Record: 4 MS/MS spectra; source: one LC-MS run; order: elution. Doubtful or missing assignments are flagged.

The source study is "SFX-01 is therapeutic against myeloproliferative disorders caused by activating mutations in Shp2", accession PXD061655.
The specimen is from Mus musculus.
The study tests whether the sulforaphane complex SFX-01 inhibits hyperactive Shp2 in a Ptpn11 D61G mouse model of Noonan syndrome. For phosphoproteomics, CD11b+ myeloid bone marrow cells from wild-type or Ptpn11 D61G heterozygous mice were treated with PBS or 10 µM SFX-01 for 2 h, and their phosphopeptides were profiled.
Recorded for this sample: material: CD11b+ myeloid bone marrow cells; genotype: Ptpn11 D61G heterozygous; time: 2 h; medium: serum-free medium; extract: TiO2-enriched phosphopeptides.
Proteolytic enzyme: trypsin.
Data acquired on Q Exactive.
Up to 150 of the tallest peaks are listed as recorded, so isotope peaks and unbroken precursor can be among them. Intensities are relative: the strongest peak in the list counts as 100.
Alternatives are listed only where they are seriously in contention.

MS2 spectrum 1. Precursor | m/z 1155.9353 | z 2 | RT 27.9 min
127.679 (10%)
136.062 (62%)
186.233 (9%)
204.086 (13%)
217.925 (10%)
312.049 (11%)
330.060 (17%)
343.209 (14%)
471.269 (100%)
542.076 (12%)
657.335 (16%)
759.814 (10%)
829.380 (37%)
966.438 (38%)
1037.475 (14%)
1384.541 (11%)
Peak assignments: 343.21 y3, 471.27 y4, 657.34 y6, 829.38 y8, 966.44 y9, 1037.48 y10
Sequences that fit:
1) IETDEES(+79.97)C(+57.02)DNAHGDADQPAR isolated at M+1 - 70%
2) IET(+79.97)DEESC(+57.02)DNAHGDADQPAR isolated at M+1 - 20%
Protein match: Remodeling and spacing factor 1 (Rsf1, E9PWW9)
Precursor neutral mass: 2309.856 Da (M+1 peak)

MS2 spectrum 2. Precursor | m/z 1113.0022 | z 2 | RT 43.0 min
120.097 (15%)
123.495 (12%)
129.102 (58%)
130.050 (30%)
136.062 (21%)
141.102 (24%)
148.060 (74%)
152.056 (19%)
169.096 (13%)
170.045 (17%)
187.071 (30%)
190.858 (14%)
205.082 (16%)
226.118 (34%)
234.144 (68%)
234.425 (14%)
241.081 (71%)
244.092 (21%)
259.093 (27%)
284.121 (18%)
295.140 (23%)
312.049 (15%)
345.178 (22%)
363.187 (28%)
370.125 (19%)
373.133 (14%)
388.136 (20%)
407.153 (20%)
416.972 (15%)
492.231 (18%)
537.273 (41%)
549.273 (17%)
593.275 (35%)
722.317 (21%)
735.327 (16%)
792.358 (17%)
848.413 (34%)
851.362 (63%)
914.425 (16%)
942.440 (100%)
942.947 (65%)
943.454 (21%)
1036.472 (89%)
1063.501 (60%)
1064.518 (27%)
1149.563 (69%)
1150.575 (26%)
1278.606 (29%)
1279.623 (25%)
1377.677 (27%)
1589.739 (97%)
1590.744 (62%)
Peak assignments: 234.14 y2, 363.19 y3, 492.23 y4, 593.28 y5, 722.32 y6, 851.36 y7, 1036.47 y9, 1149.56 y10, 1278.61 y11, 1377.68 y12, 1589.74 y14, 129.10 y1-18, 345.18 y3-18, 942.44 y18-98^2+, 537.27 b6-98, 848.41 b9-98, 1063.50 precursor-98^2+, 141.10 int(PA-28), 169.10 int(PA), 187.07 int(EG), 226.12 int(GPA), 241.08 int(EE-18), 259.09 int(EE), 284.12 int(EGP), 942.95 y18-98^2+ M+1, 943.45 y18-98^2+ M+2, 1150.58 y10 M+1, 1590.74 y14 M+1
Sequences that fit:
1) LEGPAS(+79.97)PDVELGKEETEESK isolated at M+1 - 99%
Bonds covered: 11 of 19
Protein match: Histone-lysine N-methyltransferase 2D (Kmt2d, Q6PDK2)
Precursor neutral mass: 2223.990 Da (M+1 peak)

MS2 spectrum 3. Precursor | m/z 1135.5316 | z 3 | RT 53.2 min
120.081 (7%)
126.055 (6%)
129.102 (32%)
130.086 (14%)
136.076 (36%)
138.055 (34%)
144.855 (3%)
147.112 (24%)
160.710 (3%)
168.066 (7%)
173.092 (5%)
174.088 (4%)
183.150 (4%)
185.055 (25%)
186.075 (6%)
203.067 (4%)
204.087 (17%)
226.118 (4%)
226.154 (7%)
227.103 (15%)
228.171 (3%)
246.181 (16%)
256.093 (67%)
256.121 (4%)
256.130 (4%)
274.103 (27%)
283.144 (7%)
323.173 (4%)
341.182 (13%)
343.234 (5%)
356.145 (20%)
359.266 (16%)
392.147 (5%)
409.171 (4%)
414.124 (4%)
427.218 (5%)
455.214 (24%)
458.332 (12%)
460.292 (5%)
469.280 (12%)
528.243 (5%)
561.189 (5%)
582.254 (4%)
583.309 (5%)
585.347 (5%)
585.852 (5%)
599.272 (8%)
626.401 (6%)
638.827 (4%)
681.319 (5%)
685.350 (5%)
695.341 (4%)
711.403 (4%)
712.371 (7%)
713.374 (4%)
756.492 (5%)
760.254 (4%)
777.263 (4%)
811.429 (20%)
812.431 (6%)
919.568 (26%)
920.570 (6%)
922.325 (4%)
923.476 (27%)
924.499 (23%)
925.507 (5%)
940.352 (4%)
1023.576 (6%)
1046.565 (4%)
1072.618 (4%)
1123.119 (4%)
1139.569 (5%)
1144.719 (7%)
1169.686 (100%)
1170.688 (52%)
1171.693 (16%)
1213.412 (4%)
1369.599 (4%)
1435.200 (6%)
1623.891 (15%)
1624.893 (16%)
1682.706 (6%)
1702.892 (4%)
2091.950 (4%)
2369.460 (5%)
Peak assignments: 147.11 y1, 246.18 y2, 359.27 y3, 458.33 y4, 756.49 y7, 1169.69 y12, 585.35 y12^2+, 1623.89 y16, 203.07 b2, 274.10 b3, 129.10 y1-18, 130.09 y1-17, 228.17 y2-18, 185.06 b2-18, 256.09 b3-18, 226.15 int(KP), 227.10 int(EP), 256.13 int(PGT), 341.18 int(PDK), 356.15 int(PEE), 455.21 int(PEEV), 528.24 int(PGTSAN), 120.08 F immonium, 136.08 Y immonium, 585.85 y12^2+ M+1, 1170.69 y12 M+1, 1171.69 y12 M+2, 1624.89 y16 M+1
Sequences that fit:
1) DSAYFS(+79.97)DNDSEPDKKPEEVPGTSANALVLVK isolated at M+2 - 60%
2) DSAYFSDNDS(+79.97)EPDKKPEEVPGTSANALVLVK isolated at M+2 - 30%
Protein match: Serine/threonine-protein kinase LMTK2 (Lmtk2, Q3TYD6)
Precursor neutral mass: 3403.573 Da (M+2 peak)

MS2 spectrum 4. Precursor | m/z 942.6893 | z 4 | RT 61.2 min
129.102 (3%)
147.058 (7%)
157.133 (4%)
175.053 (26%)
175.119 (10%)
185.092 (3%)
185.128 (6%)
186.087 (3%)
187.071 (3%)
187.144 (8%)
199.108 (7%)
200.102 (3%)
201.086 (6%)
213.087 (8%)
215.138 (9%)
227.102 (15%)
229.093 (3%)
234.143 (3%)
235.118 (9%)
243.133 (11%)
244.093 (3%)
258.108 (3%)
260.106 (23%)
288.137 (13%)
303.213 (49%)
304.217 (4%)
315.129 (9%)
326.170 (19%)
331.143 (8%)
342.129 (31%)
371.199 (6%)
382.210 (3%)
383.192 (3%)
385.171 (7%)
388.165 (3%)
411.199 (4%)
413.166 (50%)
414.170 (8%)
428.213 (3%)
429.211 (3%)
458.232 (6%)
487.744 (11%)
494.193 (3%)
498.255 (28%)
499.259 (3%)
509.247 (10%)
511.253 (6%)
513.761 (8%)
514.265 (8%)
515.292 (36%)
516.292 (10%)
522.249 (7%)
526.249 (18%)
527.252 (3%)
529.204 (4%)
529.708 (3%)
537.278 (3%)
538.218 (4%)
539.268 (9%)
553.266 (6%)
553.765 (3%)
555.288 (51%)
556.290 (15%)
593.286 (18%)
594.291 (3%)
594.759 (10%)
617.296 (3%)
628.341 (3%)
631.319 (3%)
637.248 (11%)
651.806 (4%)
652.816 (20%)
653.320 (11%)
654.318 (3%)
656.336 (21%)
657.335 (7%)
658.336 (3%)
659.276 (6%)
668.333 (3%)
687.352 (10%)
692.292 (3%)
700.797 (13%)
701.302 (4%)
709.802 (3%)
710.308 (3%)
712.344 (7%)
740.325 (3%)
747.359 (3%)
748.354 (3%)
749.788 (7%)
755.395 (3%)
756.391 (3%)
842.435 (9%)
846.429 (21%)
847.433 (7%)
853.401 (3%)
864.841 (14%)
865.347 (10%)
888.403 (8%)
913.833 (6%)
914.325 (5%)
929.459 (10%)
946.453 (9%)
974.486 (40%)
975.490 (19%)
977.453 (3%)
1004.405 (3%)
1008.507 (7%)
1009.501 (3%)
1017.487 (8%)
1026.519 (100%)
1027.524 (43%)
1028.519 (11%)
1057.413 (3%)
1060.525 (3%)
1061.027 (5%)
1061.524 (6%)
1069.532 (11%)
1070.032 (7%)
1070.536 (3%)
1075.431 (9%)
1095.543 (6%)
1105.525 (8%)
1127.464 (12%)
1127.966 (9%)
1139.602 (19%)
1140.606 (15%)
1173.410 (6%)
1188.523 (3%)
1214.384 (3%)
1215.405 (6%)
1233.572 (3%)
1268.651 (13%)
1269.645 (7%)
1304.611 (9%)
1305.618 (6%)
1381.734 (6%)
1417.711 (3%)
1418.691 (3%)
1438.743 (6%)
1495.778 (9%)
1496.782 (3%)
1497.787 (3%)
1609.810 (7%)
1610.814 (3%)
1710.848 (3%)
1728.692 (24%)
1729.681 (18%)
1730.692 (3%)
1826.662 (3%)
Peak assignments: 234.14 y2, 371.20 y3, 458.23 y4, 555.29 y5, 656.34 y6, 755.40 y7, 842.44 y8, 929.46 y9, 1026.52 y10, 513.76 y10^2+, 1139.60 y11, 1268.65 y12, 1381.73 y13, 1438.74 y14, 1495.78 y15, 1609.81 y16, 537.28 y16^3+, 1710.85 y17, 1069.53 y22^2+, 186.09 b2, 637.25 b5, 1173.41 b10, 129.10 y1-18, 1008.51 y10-18, 1060.53 y22-18^2+, 1061.03 y22-17^2+, 539.27 b5-98, 1004.41 b9-98, 1075.43 b10-98, 538.22 b10-98^2+, 1188.52 b11-98, 594.76 b11-98^2+, 659.28 b12-98^2+, 709.80 b13-98^2+, 749.79 b13-18^2+, 1127.46 b21-18^2+, 229.09 int(NGG), 244.09 int(GGE), 258.11 int(GEA), 315.13 int(GGEA), 514.27 y10^2+ M+1, 556.29 y5 M+1, 657.34 y6 M+1, 658.34 y6 M+2, 710.31 b13-98^2+ M+1, 756.39 y7 M+1, 1027.52 y10 M+1, 1028.52 y10 M+2, 1061.52 y22-17^2+ M+1, 1070.03 y22^2+ M+1, 1070.54 y22^2+ M+2, 1127.97 b21-18^2+ M+1, 1140.61 y11 M+1, 1269.65 y12 M+1, 1496.78 y15 M+1, 1497.79 y15 M+2, 1610.81 y16 M+1
Sequences that fit:
1) ANQS(+79.97)RPNS(+79.97)SALETLGGEALTNGGLELPSSVTPSHSK isolated at M+1 - 55%
2) ANQS(+79.97)RPNSS(+79.97)ALETLGGEALTNGGLELPSSVTPSHSK isolated at M+1 - 35%
3) ANQSRPNS(+79.97)S(+79.97)ALETLGGEALTNGGLELPSSVTPSHSK isolated at M+1 - 5%
Protein match: Serine/threonine-protein kinase 10 (Stk10, O55098)
Precursor neutral mass: 3766.728 Da (M+1 peak)